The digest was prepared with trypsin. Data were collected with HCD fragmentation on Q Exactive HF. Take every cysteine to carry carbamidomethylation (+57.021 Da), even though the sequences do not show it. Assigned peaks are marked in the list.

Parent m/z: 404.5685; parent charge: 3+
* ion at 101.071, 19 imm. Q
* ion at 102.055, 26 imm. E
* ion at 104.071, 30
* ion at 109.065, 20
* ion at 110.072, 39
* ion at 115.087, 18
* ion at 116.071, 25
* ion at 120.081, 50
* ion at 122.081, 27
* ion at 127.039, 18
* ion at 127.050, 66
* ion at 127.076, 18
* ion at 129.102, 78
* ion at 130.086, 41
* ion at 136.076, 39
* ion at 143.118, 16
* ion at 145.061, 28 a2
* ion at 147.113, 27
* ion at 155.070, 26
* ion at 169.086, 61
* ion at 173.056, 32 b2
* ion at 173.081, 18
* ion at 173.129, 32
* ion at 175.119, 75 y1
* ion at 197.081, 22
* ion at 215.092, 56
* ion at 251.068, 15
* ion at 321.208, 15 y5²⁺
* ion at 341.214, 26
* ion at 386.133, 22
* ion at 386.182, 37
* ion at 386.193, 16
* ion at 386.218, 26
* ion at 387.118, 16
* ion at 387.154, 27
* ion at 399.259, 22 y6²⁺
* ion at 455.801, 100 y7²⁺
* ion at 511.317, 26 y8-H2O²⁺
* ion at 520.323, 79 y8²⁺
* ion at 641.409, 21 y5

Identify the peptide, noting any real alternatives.
GDELRPQLKR (99%)

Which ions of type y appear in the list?
y1, y5, y6, y7 and y8.

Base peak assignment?
The peak at m/z 455.801 belongs to y7²⁺, i.e. the last 7 residues (LRPQLKR), charge 2+.